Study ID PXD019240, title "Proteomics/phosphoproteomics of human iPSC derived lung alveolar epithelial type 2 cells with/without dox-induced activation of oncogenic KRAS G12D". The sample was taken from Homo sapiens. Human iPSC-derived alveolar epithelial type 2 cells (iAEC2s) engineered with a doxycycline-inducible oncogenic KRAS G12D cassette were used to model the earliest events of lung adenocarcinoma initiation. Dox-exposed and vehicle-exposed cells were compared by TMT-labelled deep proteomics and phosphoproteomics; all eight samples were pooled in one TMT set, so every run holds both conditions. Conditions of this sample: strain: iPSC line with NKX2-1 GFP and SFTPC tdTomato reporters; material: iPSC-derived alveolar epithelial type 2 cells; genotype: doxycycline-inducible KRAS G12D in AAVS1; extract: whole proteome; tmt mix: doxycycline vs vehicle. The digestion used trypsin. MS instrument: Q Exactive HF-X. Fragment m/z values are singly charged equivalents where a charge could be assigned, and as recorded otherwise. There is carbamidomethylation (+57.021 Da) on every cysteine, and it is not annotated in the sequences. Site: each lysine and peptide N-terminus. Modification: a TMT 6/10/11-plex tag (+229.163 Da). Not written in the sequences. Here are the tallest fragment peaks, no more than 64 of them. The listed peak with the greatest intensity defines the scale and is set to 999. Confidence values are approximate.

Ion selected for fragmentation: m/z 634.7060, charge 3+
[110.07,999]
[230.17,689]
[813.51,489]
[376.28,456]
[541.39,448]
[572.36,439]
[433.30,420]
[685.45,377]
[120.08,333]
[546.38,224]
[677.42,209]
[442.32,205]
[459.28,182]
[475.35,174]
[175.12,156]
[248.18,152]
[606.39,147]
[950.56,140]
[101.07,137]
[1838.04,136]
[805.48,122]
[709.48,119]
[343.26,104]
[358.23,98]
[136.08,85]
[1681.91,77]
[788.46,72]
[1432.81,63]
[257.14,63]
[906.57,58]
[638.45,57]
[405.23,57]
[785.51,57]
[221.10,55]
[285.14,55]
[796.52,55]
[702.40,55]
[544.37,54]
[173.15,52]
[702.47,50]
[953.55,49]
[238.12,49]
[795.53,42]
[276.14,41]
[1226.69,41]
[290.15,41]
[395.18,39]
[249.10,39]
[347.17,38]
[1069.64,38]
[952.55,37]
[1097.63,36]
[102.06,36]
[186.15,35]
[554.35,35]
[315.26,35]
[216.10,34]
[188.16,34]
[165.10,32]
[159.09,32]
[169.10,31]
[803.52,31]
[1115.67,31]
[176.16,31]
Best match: QTLIQHFQAMVK
Reliability: almost certain, 99%
Close rivals: n/a
Mods: only the fixed ones | Theoretical neutral mass: 1901.0963 Da | Precursor mass error: -0.1 ppm | Source protein: Amyloid beta precursor like protein 2 (APLP2, Q06481) | Observed mass: 1901.096 Da | Residues the ladder does not order: none
Interpreted peaks: 101.07: Imm-Q; 110.07: Imm-H; 120.08: Imm-F; 230.17: cleaved tag; 257.14: internal HF-CO; 276.14: internal FQ; 285.14: internal HF; 347.17: internal FQA; 358.23: b1; 376.28: y1; 459.28: b2; 475.35: y2; 544.37: a3; 554.35: b3-H2O; 572.36: b3; 606.39: y3; 677.42: y4; 685.45: b4; 785.51: a5; 788.46: y5-NH3; 805.48: y5; 813.51: b5; 950.56: b6; 952.55: y6; 1069.64: a7; 1097.63: b7